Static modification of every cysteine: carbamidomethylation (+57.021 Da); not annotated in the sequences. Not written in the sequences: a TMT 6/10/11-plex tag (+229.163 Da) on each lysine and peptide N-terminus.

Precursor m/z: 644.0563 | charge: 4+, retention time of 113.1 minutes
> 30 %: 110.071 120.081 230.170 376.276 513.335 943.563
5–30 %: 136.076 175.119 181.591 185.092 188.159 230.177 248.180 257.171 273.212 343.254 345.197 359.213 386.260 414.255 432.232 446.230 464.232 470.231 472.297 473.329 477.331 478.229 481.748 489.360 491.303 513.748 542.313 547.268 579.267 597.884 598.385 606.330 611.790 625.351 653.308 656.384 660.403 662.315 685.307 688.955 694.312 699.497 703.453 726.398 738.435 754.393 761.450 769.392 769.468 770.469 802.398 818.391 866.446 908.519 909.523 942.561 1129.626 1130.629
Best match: PSQM[Oxidation]EHAMETMM[Oxidation]FTFHK
Confidence: weak
Runners-up: PSQM[Oxidation]EHAMETM[Oxidation]MFTFHK - weak
Peak annotations, assuming the first:
* 376.276 = y1
* 513.335 = y2
* 257.171 = y2²⁺
* 660.403 = y3
* 761.450 = y4
* 908.519 = y5
* 414.255 = b2
* 542.313 = b3
* 818.391 = b5
* 478.229 = b6²⁺
* 513.748 = b7²⁺
* 579.267 = b8²⁺
* 694.312 = b10²⁺
* 625.351 = b4-CH4SO
* 754.393 = b5-CH4SO
* 685.307 = b10-H2O²⁺
* 386.260 = a2
* 110.071 = imm. H
* 120.081 = imm. F
* 230.170 = intact tag
* 909.523 = y5+i

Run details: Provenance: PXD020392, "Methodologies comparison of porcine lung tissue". The sample was taken from Sus scrofa domesticus. Conditions of this sample: material: lung tissue; tmt mix: control and hydrogen sulfide inhalation lung samples; fraction: fraction 4. Protease used: trypsin. Instrument used: Orbitrap Fusion Lumos. Fragmentation used: HCD.